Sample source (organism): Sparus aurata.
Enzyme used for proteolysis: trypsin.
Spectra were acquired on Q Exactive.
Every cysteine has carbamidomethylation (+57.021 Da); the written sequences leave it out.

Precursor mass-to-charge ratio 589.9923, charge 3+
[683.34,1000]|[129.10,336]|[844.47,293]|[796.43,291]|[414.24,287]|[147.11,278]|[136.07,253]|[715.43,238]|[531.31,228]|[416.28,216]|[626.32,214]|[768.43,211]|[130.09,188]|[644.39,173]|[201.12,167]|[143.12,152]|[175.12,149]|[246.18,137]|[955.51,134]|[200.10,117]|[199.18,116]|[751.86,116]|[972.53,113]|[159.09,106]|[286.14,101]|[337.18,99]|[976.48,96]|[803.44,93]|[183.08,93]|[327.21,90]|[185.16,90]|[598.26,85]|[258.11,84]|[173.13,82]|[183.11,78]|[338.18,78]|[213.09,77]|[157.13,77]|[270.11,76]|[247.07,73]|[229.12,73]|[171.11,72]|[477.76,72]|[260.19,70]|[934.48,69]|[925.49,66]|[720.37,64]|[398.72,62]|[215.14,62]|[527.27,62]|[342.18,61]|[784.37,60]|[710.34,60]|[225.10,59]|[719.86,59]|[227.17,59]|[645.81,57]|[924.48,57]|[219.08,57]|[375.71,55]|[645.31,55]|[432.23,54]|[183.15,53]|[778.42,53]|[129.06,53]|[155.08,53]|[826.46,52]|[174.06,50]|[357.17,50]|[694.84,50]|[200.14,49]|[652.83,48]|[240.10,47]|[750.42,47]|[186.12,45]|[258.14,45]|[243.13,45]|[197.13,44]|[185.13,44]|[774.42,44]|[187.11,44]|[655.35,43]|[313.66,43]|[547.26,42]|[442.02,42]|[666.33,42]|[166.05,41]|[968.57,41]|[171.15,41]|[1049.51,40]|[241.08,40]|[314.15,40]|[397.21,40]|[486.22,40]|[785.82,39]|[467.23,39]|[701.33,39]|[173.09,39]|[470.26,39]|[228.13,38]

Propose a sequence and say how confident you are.
RAVSPDGLQEAIDGLVK
How sure: 0.99

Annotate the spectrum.
129.10 [y1-H2O]; 130.09 [y1-NH3]; 143.12 [internal AV-CO]; 147.11 [y1]; 157.13 [internal AI-CO]; 171.11 [internal AV]; 185.13 [internal AI]; 187.11 [internal VS]; 201.12 [internal ID-CO]; 213.09 [internal PD]; 229.12 [internal ID]; 240.10 [internal QE-H2O]; 246.18 [y2]; 258.11 [internal QE]; 258.14 [internal AVS]; 270.11 [internal PDG]; 286.14 [internal DGL]; 313.66 [b6++]; 327.21 [b3]; 342.18 [b7++]; 357.17 [internal AIDG]; 398.72 [b8++]; 414.24 [b4]; 416.28 [y4]; 477.76 [y9-H2O++]; 527.27 [b10++]; 531.31 [y5]; 626.32 [b6]; 644.39 [y6]; 655.35 [a7]; 683.34 [b7]; 715.43 [y7]; 768.43 [a8]; 778.42 [b8-H2O]; 796.43 [b8]; 826.46 [y8-H2O]; 844.47 [y8]; 924.48 [b9]; 925.49 [b9 isotope]; 955.51 [y9-NH3]; 972.53 [y9]

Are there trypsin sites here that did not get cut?
Cleavage was missed after R1, for a total of 1.

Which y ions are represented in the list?
y1, y2, y4, y5, y6, y7, y8 and y9.